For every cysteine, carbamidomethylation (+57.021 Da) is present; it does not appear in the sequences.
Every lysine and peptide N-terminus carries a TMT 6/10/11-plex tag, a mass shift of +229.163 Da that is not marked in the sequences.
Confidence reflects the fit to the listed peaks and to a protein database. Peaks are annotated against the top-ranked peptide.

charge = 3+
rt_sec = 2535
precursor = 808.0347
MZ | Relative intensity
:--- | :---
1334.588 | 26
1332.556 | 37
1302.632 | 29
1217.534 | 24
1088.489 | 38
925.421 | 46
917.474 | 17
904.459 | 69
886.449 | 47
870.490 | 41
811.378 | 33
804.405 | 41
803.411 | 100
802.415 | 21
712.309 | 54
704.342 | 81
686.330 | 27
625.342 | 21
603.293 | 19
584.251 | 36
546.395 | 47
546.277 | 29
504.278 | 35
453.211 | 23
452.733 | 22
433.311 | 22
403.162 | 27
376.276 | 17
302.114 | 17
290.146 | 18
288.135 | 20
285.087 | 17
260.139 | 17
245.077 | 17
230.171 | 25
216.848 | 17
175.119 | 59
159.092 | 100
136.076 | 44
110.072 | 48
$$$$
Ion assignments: y1 at 175.119, y2 at 290.146, y3 at 453.211, y4 at 584.251, y5 at 712.309, y6 at 811.378, y7 at 925.421, y8 at 1088.489, y9 at 1217.534, y10 at 1332.556, b3 at 546.277, b4 at 603.293, b5 at 704.342, b6 at 803.411, b7 at 904.459, b5-H2O at 686.330, b7-H2O at 886.449, internal-DE at 245.077, internal-TW-CO at 260.139, internal-TW at 288.135, internal-WD at 302.114, internal-TWD at 403.162, imm(Y) at 136.076, imm(W) at 159.092, whole tag at 230.171
Proposed peptide: NSDGTVTWDEYNVQMYDR
Confidence: 99%
Modifications: only the fixed ones; Share of listed intensity explained: 71%; Measured neutral mass: 2421.082 Da; Order taken from the database: N1-D3

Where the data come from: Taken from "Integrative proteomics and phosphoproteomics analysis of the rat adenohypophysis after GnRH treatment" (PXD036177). The sample material stems from Rattus norvegicus. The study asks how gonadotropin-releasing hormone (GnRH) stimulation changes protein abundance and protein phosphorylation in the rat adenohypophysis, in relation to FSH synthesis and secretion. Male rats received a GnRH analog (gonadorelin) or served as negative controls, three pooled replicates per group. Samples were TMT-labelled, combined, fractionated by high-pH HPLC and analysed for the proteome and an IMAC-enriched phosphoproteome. Conditions of this sample: material: adenohypophysis; multiplexed conditions: negative control and GnRH (gonadorelin) treated. The protease used was trypsin. How were the spectra acquired? On Q Exactive HF, using HCD.